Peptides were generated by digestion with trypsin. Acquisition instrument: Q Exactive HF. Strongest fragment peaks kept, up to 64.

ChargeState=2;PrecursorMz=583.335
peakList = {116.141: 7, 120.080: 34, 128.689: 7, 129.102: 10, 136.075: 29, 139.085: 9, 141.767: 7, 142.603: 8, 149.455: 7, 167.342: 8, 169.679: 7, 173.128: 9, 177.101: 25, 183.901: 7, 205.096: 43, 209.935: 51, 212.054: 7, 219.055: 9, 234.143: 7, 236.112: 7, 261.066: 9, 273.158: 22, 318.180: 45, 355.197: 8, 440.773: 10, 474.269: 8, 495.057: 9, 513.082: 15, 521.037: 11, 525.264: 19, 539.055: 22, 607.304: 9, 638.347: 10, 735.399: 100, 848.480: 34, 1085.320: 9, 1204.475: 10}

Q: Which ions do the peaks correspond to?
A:
ion	m/z
y2	234.143
y5	525.264
y6	638.347
y7	735.399
y8	848.480
b2	205.096
b3	318.180
y1-H2O	129.102
a2	177.101
internal PLGS	355.197
imm F	120.080

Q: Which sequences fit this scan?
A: GFILPLGSFSK - 99%

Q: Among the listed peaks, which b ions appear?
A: b2 and b3.

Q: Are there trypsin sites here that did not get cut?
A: No site was missed.